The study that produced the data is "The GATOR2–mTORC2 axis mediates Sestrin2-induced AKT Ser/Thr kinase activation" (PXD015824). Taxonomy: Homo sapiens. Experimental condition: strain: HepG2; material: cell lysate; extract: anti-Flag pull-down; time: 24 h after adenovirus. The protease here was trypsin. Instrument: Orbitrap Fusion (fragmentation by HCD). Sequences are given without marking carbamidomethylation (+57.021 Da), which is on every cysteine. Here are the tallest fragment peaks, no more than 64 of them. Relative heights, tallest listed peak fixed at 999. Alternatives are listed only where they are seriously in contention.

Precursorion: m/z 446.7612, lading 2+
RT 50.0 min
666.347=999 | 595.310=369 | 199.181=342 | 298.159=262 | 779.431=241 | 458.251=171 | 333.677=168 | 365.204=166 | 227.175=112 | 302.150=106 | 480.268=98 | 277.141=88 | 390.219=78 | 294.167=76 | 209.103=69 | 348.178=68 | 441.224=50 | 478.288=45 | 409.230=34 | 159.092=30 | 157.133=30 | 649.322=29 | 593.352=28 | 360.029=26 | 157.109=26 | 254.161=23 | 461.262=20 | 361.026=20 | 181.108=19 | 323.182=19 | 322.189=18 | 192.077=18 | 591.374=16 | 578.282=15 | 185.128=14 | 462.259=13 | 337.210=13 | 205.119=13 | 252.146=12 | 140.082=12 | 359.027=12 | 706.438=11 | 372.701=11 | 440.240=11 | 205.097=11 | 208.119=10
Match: LLAHRPW
Certainty: secure
PTMs: none
Chemical formula: C43H65N13O8
Matched intensity: 87%
Cleavages seen: 6 of 6
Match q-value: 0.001
Measured neutral mass: 891.508 Da
Order taken from the database: none
Fragment annotation:
157.133 → internal-LA-CO
159.092 → imm(W)
181.108 → internal-AH-CO
185.128 → internal-LA
199.181 → a2+
205.097 → y1+
209.103 → internal-AH
227.175 → b2+
254.161 → internal-RP
294.167 → internal-HR
298.159 → y4++
302.150 → y2+
322.189 → internal-LAH
333.677 → y5++
365.204 → internal-AHR
390.219 → y6++
440.240 → y3-H2O+
441.224 → y3-NH3+
458.251 → y3+
462.259 → internal-AHRP
478.288 → internal-LAHR
578.282 → y4-NH3+
591.374 → b5+
595.310 → y4+
649.322 → y5-NH3+
666.347 → y5+
779.431 → y6+